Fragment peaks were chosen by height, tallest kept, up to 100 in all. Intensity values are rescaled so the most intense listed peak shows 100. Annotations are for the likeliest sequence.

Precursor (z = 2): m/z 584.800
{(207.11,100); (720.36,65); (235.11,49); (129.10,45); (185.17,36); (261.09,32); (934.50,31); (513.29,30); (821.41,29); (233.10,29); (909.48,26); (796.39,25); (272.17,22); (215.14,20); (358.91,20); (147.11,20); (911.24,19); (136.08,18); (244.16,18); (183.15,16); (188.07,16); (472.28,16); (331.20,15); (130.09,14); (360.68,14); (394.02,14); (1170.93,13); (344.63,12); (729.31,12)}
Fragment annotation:
- y1-H2O, 129.10
- y1-NH3, 130.09
- imm. Y, 136.08
- y1, 147.11
- a2, 207.11
- IT internal, 215.14
- b2, 235.11
- y2, 244.16
- y3, 331.20
- y6++, 360.68
- y6, 720.36
- y7, 821.41
- y8, 934.50
Candidate sequences:
  SFITPEYSPK: 99%
Modifications: none
Molecular formula: C55H81N11O17
Calculated monoisotopic mass: 1167.5812 Da
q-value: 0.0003

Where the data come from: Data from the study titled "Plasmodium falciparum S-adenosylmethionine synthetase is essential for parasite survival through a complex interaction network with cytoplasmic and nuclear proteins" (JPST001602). Conditions of this sample: organism: Plasmodium falciparum; strain: NF54; extract: streptavidin pull-down of biotinylated proteins; method: nanoLC-MS/MS Orbitrap Exploris 480 DDA positive mode. Proteins were digested with trypsin. Fragmentation | HCD.